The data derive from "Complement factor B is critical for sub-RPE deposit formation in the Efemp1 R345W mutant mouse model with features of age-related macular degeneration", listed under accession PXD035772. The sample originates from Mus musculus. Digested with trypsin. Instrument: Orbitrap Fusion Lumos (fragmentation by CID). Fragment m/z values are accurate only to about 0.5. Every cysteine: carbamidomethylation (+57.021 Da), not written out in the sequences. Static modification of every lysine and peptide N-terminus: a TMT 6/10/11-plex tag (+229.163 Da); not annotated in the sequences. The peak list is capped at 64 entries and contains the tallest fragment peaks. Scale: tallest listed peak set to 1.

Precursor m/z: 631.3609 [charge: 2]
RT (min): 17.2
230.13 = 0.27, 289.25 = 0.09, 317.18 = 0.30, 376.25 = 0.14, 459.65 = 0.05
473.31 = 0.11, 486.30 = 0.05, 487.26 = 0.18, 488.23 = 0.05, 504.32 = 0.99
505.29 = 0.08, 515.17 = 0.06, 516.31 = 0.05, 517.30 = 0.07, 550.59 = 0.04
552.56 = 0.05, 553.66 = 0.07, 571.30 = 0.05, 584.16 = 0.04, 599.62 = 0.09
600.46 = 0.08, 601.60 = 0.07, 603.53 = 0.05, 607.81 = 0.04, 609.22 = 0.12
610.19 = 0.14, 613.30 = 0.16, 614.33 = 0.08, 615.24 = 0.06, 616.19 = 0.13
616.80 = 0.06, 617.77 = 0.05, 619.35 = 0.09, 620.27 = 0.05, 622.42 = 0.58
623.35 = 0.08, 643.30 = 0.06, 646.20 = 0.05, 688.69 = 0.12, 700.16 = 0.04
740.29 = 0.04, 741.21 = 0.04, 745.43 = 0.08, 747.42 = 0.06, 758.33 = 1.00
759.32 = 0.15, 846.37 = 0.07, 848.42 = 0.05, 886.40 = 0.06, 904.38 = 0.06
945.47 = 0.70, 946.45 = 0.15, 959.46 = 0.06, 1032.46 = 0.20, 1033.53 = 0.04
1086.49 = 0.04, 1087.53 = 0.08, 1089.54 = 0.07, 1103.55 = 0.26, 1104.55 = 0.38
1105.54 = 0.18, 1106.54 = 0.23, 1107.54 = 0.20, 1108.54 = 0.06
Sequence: SPTQDQK
Probability correct: 98%
Next best: -
Chemical formula: C48[13C]8H94N12[15N]2O18
Share of listed intensity explained: 54%
Cleavages seen: 6 of 6
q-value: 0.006
Protein's organism: Mus musculus
Annotated peaks:
y1	376.25
y2	504.32
y3	619.35
y4	747.42
y5	848.42
y6	945.47
y6 2+	473.31
b1	317.18
b3	515.17
b4	643.30
b5	758.33
b6	886.40
y2-H2O	486.30
b5-H2O	740.29
a1	289.25
a3 or y2-NH3	487.26
p-H2O 2+	622.42
y2 13C	505.29
b5 13C	759.32
y6 13C	946.45